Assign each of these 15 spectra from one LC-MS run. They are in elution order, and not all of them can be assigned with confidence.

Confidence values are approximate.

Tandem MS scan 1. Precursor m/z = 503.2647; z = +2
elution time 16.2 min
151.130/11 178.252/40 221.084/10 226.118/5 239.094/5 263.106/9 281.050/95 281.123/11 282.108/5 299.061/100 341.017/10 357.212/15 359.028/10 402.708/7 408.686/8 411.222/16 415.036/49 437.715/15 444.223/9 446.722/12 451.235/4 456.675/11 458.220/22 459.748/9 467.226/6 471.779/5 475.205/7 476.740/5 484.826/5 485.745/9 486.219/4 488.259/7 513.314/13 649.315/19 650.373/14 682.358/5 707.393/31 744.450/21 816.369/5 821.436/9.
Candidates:
1. SPNGHRPQL (prob. 0.99)
Ions assigned:
- 281.123: b(3)-H2O
- 282.108: b(3)-NH3
- 357.212: y(3)
- 402.708: y(7)-NH3++
- 411.222: y(7)++
- 437.715: b(8)++
- 451.235: y(8)-NH3++
- 459.748: y(8)++
- 475.205: b(5)-H2O
- 513.314: y(4)
- 649.315: b(6)
- 650.373: y(5)
- 707.393: y(6)
- 821.436: y(7)

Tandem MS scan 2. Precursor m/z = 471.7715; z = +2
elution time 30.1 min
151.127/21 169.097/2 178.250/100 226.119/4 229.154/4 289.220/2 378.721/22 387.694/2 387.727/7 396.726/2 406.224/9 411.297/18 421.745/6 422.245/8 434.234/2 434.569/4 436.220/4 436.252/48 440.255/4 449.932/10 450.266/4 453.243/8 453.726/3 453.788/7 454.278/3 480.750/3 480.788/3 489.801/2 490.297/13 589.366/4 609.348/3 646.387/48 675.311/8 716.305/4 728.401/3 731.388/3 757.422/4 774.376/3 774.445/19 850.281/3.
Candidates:
1. APQGVRTTL (prob. 0.99)
Ions assigned:
- 169.097: b(2)
- 226.119: int(PQ)
- 378.721: y(7)-H2O++
- 387.727: y(7)++
- 406.224: b(8)++
- 436.220: b(5)-NH3
- 436.252: y(8)++
- 453.243: b(5)
- 490.297: y(4)
- 589.366: y(5)
- 609.348: b(6)
- 646.387: y(6)
- 757.422: y(7)-NH3
- 774.445: y(7)

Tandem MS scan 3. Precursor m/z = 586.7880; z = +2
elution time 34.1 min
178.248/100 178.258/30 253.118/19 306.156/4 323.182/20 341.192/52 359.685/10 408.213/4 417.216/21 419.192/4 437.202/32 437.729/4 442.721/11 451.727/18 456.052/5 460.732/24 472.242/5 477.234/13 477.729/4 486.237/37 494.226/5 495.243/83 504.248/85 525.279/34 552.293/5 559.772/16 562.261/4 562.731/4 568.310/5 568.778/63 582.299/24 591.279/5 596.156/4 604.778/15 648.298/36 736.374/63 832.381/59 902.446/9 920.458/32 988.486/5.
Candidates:
1. SPRPSGPGPSSF (prob. 0.99)
Ions assigned:
- 253.118: y(2)
- 323.182: b(3)-H2O
- 341.192: b(3)
- 359.685: b(8)-H2O++
- 408.213: b(9)-H2O++
- 417.216: b(9)++
- 419.192: y(4)-H2O
- 437.202: y(4)
- 451.727: b(10)-H2O++
- 460.732: b(10)++
- 486.237: y(10)-NH3++
- 494.226: y(5)
- 495.243: b(11)-H2O++
- 504.248: b(11)++
- 525.279: b(5)
- 582.299: b(6)
- 591.279: y(6)
- 648.298: y(7)
- 736.374: b(8)
- 832.381: y(9)
- 902.446: b(10)-H2O
- 920.458: b(10)
- 988.486: y(10)

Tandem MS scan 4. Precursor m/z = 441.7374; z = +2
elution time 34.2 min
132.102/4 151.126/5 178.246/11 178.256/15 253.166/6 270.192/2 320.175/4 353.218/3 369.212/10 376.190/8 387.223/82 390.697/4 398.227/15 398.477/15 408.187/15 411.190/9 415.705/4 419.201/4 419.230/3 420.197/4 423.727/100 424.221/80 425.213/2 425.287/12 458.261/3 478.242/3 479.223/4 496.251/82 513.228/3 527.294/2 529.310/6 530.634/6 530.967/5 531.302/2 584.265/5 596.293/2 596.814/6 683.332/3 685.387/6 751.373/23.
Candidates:
1. QPAQAPGTL (prob. 0.90)
Ions assigned:
- 132.102: y(1)
- 369.212: y(4)-H2O
- 387.223: y(4)
- 408.187: b(4)-NH3
- 425.213: b(4)
- 458.261: y(5)
- 478.242: b(5)-H2O
- 479.223: b(5)-NH3
- 496.251: b(5)
- 751.373: b(8)

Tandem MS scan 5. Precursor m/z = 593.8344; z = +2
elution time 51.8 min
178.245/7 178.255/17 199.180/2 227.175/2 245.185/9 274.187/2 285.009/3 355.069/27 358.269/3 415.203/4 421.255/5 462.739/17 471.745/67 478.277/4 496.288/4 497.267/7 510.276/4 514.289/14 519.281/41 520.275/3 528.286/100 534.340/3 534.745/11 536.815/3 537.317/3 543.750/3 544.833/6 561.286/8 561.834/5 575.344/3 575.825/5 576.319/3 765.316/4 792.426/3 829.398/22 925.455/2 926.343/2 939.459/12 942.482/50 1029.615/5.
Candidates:
1. M[Oxidation]PRNGTGVLIL (prob. 0.90)
Ions assigned:
- 227.175: y(2)-H2O
- 245.185: y(2)
- 358.269: y(3)
- 415.203: b(8)++
- 462.739: b(9)-H2O++
- 471.745: b(9)++
- 519.281: b(10)-H2O++
- 528.286: b(10)++
- 561.834: p-CH4SO++
- 829.398: b(8)
- 925.455: b(9)-NH3
- 942.482: b(9)

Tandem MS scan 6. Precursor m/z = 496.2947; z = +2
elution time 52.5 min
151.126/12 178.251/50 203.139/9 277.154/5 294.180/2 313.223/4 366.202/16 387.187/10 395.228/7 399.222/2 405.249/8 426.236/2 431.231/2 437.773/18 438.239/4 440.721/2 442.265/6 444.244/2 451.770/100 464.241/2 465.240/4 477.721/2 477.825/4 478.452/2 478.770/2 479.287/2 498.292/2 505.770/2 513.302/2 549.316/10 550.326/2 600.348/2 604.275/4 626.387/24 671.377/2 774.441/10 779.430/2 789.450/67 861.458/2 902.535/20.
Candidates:
1. KLAEALYIA (prob. 0.99)
Ions assigned:
- 203.139: y(2)
- 277.154: int(LY)
- 313.223: b(3)
- 366.202: y(3)
- 395.228: b(7)++
- 442.265: b(4)
- 451.770: b(8)++
- 479.287: y(4)
- 513.302: b(5)
- 550.326: y(5)
- 626.387: b(6)
- 789.450: b(7)
- 902.535: b(8)

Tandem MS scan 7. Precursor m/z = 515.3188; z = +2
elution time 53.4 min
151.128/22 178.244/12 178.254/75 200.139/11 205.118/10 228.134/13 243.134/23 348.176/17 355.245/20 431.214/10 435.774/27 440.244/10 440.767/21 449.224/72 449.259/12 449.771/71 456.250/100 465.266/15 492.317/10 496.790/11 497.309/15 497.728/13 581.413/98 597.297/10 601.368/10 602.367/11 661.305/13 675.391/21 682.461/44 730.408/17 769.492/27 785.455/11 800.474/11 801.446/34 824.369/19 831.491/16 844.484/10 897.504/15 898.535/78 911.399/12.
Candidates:
1. VVRIITSEL (prob. 0.99)
Ions assigned:
- 243.134: y(2)-H2O
- 348.176: y(3)
- 355.245: b(3)
- 431.214: y(4)-H2O
- 440.767: b(8)-H2O++
- 449.224: y(4)
- 449.771: b(8)++
- 581.413: b(5)
- 675.391: y(6)
- 682.461: b(6)
- 769.492: b(7)
- 831.491: y(7)
- 898.535: b(8)

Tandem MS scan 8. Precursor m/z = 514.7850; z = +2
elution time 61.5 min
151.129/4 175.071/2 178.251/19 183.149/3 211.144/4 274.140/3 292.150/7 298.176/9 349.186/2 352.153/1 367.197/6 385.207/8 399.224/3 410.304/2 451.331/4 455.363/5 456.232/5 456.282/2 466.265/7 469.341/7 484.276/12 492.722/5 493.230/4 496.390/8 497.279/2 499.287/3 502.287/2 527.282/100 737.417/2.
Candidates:
1. ALQDVPLSSV (prob. 0.50)
2. PLSSVNLLEG (prob. 0.05)
Another sequence also explains some of the peaks.
Ions assigned, taking the likeliest candidate:
- 175.071: int(SS)
- 183.149: int(PL-CO)
- 211.144: int(PL)
- 274.140: y(3)-H2O
- 292.150: y(3)
- 298.176: int(PLS)
- 385.207: int(PLSS)
- 484.276: y(5)-H2O
- 499.287: a(5)
- 502.287: y(5)
- 527.282: b(5)
- 737.417: b(7)

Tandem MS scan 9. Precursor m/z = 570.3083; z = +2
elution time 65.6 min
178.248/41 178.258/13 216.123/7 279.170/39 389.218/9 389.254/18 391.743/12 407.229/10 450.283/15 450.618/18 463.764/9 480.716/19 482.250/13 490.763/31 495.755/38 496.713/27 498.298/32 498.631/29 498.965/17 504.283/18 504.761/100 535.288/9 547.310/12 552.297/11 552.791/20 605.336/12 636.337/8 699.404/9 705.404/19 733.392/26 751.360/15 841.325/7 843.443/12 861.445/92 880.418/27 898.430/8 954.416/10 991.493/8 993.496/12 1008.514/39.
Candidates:
1. KLFDTQQFL (prob. 0.99)
Ions assigned:
- 279.170: y(2)
- 389.218: y(3)-H2O
- 389.254: b(3)
- 407.229: y(3)
- 495.755: b(8)-H2O++
- 504.283: b(4)
- 504.761: b(8)++
- 535.288: y(4)
- 605.336: b(5)
- 636.337: y(5)
- 733.392: b(6)
- 751.360: y(6)
- 843.443: b(7)-H2O
- 861.445: b(7)
- 880.418: y(7)-H2O
- 898.430: y(7)
- 991.493: b(8)-NH3
- 993.496: y(8)-H2O
- 1008.514: b(8)

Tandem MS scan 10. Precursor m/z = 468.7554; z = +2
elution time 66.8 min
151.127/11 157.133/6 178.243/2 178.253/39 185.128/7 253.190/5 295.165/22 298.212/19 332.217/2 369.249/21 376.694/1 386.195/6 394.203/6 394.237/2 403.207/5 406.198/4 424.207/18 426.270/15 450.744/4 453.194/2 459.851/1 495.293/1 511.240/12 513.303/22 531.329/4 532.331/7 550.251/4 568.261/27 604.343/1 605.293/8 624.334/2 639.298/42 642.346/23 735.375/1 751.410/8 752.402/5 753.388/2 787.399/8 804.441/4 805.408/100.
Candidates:
1. ALLAGSEYL (prob. 0.99)
Ions assigned:
- 157.133: a(2)
- 185.128: b(2)
- 295.165: y(2)
- 298.212: b(3)
- 369.249: b(4)
- 406.198: y(3)-H2O
- 424.207: y(3)
- 426.270: b(5)
- 495.293: b(6)-H2O
- 511.240: y(4)
- 513.303: b(6)
- 550.251: y(5)-H2O
- 568.261: y(5)
- 624.334: b(7)-H2O
- 639.298: y(6)
- 642.346: b(7)
- 787.399: b(8)-H2O
- 805.408: b(8)

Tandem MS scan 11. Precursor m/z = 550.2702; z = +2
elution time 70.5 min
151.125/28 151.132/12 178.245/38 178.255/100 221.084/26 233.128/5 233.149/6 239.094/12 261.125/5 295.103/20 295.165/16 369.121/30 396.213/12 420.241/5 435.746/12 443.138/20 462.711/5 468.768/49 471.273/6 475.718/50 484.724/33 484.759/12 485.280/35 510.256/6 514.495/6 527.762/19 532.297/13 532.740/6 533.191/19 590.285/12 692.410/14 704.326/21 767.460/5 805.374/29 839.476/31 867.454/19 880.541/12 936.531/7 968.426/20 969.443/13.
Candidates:
1. M[Oxidation]LTDLNTYL (prob. 0.99)
Ions assigned:
- 233.128: a(2)
- 261.125: b(2)
- 295.165: y(2)
- 396.213: y(3)
- 510.256: y(4)
- 590.285: b(5)
- 704.326: b(6)
- 805.374: b(7)
Apparently also in the isolation window: YPFFRGVTI, 2+, precursor 550.30. Ions: y(2) 233.149, y(6) 692.410, y(7) 839.476, b(7) 867.454, y(8) 936.531

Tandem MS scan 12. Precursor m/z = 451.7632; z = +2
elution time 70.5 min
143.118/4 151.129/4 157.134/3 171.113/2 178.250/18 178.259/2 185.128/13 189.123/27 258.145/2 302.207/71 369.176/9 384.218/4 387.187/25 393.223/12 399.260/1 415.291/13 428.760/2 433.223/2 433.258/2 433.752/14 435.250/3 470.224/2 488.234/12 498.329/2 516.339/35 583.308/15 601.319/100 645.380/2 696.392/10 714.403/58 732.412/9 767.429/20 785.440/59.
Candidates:
1. GLSETILAV (prob. 0.99)
Ions assigned:
- 143.118: a(2)
- 157.134: int(LA-CO)
- 171.113: b(2)
- 185.128: int(LA)
- 189.123: y(2)
- 258.145: b(3)
- 302.207: y(3)
- 369.176: b(4)-H2O
- 387.187: b(4)
- 399.260: int(TILA)
- 415.291: y(4)
- 470.224: b(5)-H2O
- 488.234: b(5)
- 498.329: y(5)-H2O
- 516.339: y(5)
- 583.308: b(6)-H2O
- 601.319: b(6)
- 645.380: y(6)
- 696.392: b(7)-H2O
- 714.403: b(7)
- 732.412: y(7)
- 767.429: b(8)-H2O
- 785.440: b(8)

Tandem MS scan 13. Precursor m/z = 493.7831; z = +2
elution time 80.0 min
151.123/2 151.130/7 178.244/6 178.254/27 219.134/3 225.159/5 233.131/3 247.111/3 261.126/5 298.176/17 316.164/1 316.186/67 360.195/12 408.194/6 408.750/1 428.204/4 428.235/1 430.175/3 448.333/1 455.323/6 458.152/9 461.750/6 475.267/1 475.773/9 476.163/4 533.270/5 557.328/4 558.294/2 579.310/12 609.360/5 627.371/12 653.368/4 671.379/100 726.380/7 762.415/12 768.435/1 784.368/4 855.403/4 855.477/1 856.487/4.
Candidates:
1. VM[Oxidation]IPTLPSI (prob. 0.99)
Ions assigned:
- 219.134: y(2)
- 233.131: int(M[Oxidation]I-CO)
- 247.111: b(2)
- 261.126: int(M[Oxidation]I)
- 298.176: y(3)-H2O
- 316.186: y(3)
- 360.195: b(3)
- 558.294: b(5)
- 609.360: y(6)-H2O
- 627.371: y(6)
- 653.368: b(6)-H2O
- 671.379: b(6)
- 768.435: b(7)

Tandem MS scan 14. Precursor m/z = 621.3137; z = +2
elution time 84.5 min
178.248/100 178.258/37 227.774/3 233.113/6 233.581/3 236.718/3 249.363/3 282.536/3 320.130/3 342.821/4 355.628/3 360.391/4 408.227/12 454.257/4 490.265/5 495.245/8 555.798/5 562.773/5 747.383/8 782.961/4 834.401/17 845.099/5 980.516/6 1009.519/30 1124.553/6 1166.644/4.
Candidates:
1. FLFPNQYVDV (prob. 0.90)
Ions assigned:
- 233.113: y(2)
- 408.227: b(3)
- 495.245: y(4)
- 747.383: b(6)
- 834.401: y(7)
- 1009.519: b(8)

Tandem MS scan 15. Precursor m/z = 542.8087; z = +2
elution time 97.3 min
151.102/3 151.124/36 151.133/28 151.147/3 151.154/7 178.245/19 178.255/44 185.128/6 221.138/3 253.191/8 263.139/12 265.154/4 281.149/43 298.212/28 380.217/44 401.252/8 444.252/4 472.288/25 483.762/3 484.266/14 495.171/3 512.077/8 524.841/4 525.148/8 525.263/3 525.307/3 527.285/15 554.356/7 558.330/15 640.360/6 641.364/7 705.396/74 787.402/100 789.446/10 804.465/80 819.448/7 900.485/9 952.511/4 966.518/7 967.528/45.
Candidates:
1. ALLPYFVYV (prob. 0.99)
Ions assigned:
- 185.128: b(2)
- 263.139: y(2)-H2O
- 281.149: y(2)
- 298.212: b(3)
- 380.217: y(3)
- 527.285: y(4)
- 558.330: b(5)
- 705.396: b(6)
- 787.402: y(6)
- 804.465: b(7)
- 900.485: y(7)
- 967.528: b(8)

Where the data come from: organism=Homo sapiens. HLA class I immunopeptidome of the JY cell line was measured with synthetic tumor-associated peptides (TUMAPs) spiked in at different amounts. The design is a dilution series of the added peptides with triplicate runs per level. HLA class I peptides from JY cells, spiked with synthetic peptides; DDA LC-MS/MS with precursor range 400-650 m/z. Sample conditions: strain: JY cell line. Take into account that no protease digestion was applied to these peptides. Fragmentation was carried out by CID.